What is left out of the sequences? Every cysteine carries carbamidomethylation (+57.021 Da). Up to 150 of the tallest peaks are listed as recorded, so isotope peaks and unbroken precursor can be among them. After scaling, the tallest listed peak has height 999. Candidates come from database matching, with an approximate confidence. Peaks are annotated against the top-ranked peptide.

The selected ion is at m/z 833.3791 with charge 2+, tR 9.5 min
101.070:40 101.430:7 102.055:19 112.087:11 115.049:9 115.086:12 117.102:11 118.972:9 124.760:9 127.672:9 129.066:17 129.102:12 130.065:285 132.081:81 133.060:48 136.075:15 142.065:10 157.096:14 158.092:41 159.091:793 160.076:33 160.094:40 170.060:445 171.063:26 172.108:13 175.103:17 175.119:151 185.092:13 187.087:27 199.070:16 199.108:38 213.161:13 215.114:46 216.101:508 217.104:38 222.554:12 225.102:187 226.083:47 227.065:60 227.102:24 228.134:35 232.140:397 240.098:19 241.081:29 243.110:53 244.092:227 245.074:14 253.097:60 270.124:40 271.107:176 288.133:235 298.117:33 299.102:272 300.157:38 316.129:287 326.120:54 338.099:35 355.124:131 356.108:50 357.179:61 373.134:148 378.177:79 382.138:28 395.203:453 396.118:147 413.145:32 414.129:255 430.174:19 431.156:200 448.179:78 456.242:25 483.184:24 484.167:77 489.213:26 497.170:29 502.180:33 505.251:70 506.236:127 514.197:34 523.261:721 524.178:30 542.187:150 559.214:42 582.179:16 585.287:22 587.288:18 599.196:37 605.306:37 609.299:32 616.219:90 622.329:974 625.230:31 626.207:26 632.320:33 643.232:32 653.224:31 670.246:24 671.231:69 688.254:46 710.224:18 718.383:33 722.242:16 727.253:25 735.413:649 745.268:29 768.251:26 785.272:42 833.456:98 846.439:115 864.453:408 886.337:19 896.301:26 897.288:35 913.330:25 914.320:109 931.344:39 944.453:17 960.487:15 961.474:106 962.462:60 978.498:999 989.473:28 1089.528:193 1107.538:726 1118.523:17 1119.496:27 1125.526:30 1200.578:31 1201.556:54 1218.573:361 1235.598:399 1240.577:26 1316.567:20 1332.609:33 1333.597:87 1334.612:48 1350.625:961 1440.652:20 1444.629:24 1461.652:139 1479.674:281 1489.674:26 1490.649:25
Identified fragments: 175.119 is y1 +R, 232.140 is y2 +G, 395.203 is y3 +Y, 523.261 is y4 +Q, 622.329 is y5 +V, 735.413 is y6 +I, 864.453 is y7 +E, 978.498 is y8 +N, 1107.538 is y9 +E, 1235.598 is y10 +Q, 1350.625 is y11 +D, 1479.674 is y12 +E, 316.129 is b2 +WE, 431.156 is b3 +D, 559.214 is b4 +Q, 688.254 is b5 +E, 931.344 is b7 +NE, 158.092 is y1-NH3, 215.114 is y2-NH3, 378.177 is y3-NH3, 505.251 is y4-H2O, 506.236 is y4-NH3, 605.306 is y5-NH3, 718.383 is y6-NH3, 846.439 is y7-H2O, 960.487 is y8-H2O, 961.474 is y8-NH3, 1089.528 is y9-H2O, 1218.573 is y10-NH3, 609.299 is y10-H2O^2, 1332.609 is y11-H2O, 1333.597 is y11-NH3, 1461.652 is y12-H2O, 298.117 is b2-H2O, 413.145 is b3-H2O, 542.187 is b4-NH3, 670.246 is b5-H2O, 671.231 is b5-NH3, 785.272 is b6-NH3, 913.330 is b7-H2O, 914.320 is b7-NH3, 288.133 is a2, 213.161 is int(IV), 227.065 is int(ED-H2O), 228.134 is int(VQ), 244.092 is int(DQ), 245.074 is int(ED), 355.124 is int(EDQ-H2O), 357.179 is int(NEI), 373.134 is int(EDQ), 456.242 is int(NEIV), 502.180 is int(EDQE), 101.070 is imm(Q), 102.055 is imm(E), 112.087 is imm(R-NH3), 136.075 is imm(Y), 159.091 is imm(W), 160.094 is imm(W) iso1
Candidates:
1. WEDQENEIVQYGR - high, 99%
Molecular formula: C72H104N20O26 | Calculated monoisotopic mass: 1664.7431 Da | Bond coverage: 12 of 12

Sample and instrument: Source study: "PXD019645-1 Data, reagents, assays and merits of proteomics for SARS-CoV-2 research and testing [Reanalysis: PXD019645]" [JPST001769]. The sample was digested using trypsin. MS instrument: Orbitrap Fusion Lumos.